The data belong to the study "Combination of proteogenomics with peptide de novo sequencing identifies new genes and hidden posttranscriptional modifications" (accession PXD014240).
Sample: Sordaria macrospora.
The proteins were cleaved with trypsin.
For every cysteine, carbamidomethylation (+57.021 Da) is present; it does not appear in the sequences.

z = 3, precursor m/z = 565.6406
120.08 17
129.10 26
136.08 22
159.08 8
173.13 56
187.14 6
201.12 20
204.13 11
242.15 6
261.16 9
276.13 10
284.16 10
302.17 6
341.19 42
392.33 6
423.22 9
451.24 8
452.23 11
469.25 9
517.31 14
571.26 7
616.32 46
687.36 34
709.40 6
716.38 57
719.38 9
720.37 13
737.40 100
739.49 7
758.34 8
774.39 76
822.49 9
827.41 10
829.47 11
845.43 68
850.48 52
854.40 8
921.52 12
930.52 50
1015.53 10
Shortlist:
  KLQFYGIASAFQHGK | 0.99
Chemical formula: C80H119N21O20; Theoretical neutral mass: 1693.8940 Da; Intensity explained: 68%; Backbone bonds with an ion: 10 of 14; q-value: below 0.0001; Precursor neutral mass: 1693.900 Da; Residues whose order the peaks leave open: K1-F4, G14-K15
Matched peaks: y2 +GK = 204.13, y3 +H = 341.19, y4 +Q = 469.25, y5 +F = 616.32, y6 +A = 687.36, y7 +S = 774.39, y8 +A = 845.43, y8(2+) = 423.22, y10 +GI = 1015.53, b4 = 517.31, b6 +YG = 737.40, b7 +I = 850.48, b8 +A = 921.52, y1-H2O = 129.10, y4-H2O = 451.24, y4-NH3 = 452.23, b6-H2O = 719.38, b6-NH3 = 720.37, a6 = 709.40, a7 = 822.49, int(AS) = 159.08, int(LQ) = 242.15, int(QF) = 276.13, Y immonium = 136.08